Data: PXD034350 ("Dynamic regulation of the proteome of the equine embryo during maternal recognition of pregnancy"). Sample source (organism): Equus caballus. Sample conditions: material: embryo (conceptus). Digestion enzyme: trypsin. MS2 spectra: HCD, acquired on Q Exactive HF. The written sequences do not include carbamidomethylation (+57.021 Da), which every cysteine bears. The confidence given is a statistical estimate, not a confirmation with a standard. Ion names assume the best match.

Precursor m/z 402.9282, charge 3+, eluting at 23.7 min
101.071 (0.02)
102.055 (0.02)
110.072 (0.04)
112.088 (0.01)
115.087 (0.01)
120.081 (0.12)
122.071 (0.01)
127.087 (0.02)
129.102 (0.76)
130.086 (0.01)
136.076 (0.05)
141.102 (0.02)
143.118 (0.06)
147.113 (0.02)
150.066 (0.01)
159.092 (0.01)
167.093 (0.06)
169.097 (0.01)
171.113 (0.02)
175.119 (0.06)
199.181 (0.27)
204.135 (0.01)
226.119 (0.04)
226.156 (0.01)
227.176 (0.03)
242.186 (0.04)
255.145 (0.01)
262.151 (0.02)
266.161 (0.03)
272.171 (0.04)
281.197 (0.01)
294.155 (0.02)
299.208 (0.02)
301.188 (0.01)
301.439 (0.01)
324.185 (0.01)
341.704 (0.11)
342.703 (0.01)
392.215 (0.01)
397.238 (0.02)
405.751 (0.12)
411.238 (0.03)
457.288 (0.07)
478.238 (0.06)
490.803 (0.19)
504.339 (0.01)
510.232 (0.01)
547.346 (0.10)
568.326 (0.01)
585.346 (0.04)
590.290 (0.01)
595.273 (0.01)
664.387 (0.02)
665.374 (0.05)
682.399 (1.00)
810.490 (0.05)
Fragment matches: 175.119 is y1 +R, 272.171 is y2 +P, 457.288 is y4 +GK, 585.346 is y5 +Q, 682.399 is y6 +P, 341.704 is y6^2, 810.490 is y7 +K, 405.751 is y7^2, 490.803 is y9^2 +GL, 547.346 is y10^2 +I, 227.176 is b2 +II, 255.145 is y2-NH3, 568.326 is y5-NH3, 665.374 is y6-NH3, 397.238 is y7-NH3^2, 199.181 is a2, 143.118 is internal IG-CO, 171.113 is internal IG, 226.119 is internal PQ, 226.156 is internal KP, 242.186 is internal LK, 299.208 is internal GLK, 411.238 is internal KPQG, 101.071 is imm. Q, 112.088 is imm. R-NH3
Top hit: IIGLKPQGKPR
ID confidence: 99%
Modified residues: none | Share of listed intensity explained: 62% | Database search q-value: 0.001 | Precursor neutral mass: 1205.763 Da